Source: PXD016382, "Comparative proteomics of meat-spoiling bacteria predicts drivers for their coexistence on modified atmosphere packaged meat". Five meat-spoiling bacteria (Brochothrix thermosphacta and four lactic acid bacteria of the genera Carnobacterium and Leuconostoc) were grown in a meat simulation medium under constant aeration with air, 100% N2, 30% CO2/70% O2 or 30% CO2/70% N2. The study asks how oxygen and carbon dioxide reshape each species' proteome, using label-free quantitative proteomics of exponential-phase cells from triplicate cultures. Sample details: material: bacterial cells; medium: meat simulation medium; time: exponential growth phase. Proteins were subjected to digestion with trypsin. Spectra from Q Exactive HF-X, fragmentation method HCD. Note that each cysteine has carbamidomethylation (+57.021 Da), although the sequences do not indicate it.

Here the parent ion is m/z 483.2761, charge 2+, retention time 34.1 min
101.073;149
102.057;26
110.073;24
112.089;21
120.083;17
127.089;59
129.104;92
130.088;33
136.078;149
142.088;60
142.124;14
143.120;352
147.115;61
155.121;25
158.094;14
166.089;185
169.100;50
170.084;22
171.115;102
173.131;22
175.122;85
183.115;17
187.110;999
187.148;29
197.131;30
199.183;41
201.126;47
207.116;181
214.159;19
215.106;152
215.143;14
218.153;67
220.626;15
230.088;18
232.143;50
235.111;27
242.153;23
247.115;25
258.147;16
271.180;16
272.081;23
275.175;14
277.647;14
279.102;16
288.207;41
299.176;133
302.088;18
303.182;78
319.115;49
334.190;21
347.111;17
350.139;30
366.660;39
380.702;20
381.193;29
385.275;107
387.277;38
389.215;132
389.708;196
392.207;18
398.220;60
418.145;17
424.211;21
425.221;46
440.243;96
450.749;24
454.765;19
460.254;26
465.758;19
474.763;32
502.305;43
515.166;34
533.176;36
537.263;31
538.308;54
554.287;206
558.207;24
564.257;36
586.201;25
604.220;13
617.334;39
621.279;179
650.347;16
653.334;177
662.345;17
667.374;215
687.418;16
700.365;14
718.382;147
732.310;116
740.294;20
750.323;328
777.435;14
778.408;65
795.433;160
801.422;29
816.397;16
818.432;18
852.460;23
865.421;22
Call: GIQLNHAGR
Chance of being right: 0.99
Calculated mass: 964.5203 Da | Matched intensity: 32% | Bonds covered: 8 of 8 | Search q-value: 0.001 | Specificity: one end was not made by the enzyme | Stretches of unproven order: none
Annotation:
mz,ion
175.12,y1
232.14,y2
303.18,y3
440.24,y4
220.63,y4^2
554.29,y5
277.65,y5^2
667.37,y6
334.19,y6^2
795.43,y7
398.22,y7^2
454.77,y8^2
171.12,b2
299.18,b3
158.09,y1-NH3
537.26,y5-NH3
650.35,y6-NH3
778.41,y7-NH3
389.71,y7-NH3^2
143.12,a2
271.18,a3
474.76,precursor-NH3^2
101.07,imm Q
110.07,imm H
112.09,imm R-NH3